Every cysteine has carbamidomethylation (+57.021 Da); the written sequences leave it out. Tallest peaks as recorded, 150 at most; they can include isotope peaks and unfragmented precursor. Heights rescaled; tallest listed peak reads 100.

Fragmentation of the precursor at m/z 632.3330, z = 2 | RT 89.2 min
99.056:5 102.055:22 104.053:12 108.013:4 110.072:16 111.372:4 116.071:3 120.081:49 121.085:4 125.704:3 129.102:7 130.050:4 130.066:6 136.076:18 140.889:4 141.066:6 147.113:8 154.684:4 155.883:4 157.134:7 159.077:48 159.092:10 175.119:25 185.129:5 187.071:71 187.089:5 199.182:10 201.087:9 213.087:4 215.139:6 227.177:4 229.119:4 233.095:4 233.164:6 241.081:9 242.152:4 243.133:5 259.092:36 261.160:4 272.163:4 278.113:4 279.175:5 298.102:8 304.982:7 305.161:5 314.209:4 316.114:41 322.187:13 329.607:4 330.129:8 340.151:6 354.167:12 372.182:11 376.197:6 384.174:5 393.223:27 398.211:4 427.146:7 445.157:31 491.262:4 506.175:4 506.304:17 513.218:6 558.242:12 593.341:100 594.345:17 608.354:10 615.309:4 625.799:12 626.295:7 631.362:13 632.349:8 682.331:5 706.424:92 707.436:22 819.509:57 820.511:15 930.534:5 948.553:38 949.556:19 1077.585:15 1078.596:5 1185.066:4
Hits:
1. DAEELLSIAFR (firm, 99%)
Molecular formula: C56H90N14O19; Calculated mass: 1262.6507 Da; Mass error: +0.6 ppm; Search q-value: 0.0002
Fragment matches: 593.34 y5 | 706.42 y6 | 187.07 b2 | 819.51 y7 | 120.08 F immonium | 159.08 a2 | 316.11 b3 | 948.55 y8 | 259.09 internal EE | 445.16 b4 | 393.22 y3 | 175.12 y1 | 102.06 E immonium | 949.56 y8 13C | 506.30 y4 | 594.35 y5 13C | 1077.59 y9 | 820.51 y7 13C | 322.19 y2 | 558.24 b5 | 199.18 internal LL-CO | 241.08 internal EE-H2O | 201.09 internal AE | 330.13 internal AEE | 298.10 b3-H2O | 427.15 b4-H2O | 157.13 internal IA-CO | 376.20 y3-NH3 | 215.14 internal EL-CO | 305.16 y2-NH3 | 1078.60 y9 13C | 930.53 y8-H2O | 243.13 internal EL | 185.13 internal IA | 314.21 internal LLS | 272.16 internal SIA | 121.09 F immonium 13C | 227.18 internal LL

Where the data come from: Cleaved with trypsin. Tandem mass spectra were obtained on Q Exactive HF-X by means of HCD fragmentation.